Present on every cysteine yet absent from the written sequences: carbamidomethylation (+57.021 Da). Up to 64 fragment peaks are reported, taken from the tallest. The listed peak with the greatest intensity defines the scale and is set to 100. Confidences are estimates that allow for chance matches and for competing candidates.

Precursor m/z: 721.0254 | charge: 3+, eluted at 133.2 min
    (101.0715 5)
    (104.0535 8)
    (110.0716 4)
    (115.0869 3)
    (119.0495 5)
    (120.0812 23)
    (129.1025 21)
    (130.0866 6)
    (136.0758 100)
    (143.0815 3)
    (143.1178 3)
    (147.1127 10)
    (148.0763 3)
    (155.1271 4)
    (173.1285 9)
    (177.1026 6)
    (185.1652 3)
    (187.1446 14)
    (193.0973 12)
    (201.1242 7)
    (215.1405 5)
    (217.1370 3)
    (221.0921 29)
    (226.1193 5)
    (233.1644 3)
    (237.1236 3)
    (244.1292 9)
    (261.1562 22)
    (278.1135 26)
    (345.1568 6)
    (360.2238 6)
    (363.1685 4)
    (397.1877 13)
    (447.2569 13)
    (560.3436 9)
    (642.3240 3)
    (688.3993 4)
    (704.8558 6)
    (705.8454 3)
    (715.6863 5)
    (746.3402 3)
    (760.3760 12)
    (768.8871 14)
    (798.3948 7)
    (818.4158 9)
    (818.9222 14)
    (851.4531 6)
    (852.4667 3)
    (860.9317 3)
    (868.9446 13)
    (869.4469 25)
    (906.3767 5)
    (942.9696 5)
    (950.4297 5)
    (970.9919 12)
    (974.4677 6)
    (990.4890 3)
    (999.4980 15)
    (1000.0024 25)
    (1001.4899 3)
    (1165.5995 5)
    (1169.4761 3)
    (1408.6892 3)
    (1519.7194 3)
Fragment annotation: 101.0715: Imm-Q, 120.0812: Imm-F, 129.1025: y1-H2O, 130.0866: y1-NH3, 136.0758: Imm-Y, 147.1127: y1, 173.1285: TV-CO internal, 193.0973: a2, 201.1242: TV internal, 221.0921: b2, 244.1292: y2-NH3, 261.1562: y2, 278.1135: b3, 360.2238: y3, 363.1685: GGFT internal, 447.2569: y4, 560.3436: y5, 688.3993: y6, 704.8558: y12++, 760.3760: y13-NH3++, 768.8871: y13++, 818.4158: y14++, 818.9222: y14++ isotope, 851.4531: y7, 868.9446: y15++, 869.4469: y15++ isotope, 970.9919: y17++, 990.4890: y18-H2O++, 999.4980: y18++, 1000.0024: y18++ isotope
Rank 1: YGGFTVQN[Deamidated]EANKYQISVNK
Probability correct: 50%
Lower-ranked matches: YGGFTVQNEAN[Deamidated]KYQISVNK 45%
Taxon: Homo sapiens
Observed mass: 2160.054 Da

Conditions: Species sampled: Homo sapiens. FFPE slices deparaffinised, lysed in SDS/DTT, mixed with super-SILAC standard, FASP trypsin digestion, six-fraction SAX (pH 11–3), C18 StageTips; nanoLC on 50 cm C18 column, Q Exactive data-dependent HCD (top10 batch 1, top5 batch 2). Recorded for this sample: material: formalin-fixed paraffin-embedded tumor tissue; clinical group: diffuse large B-cell lymphoma; mixed: patient tumor and super-SILAC cell line standard; extract: tryptic peptides, strong anion exchange fractionation. Peptides were fragmented with HCD.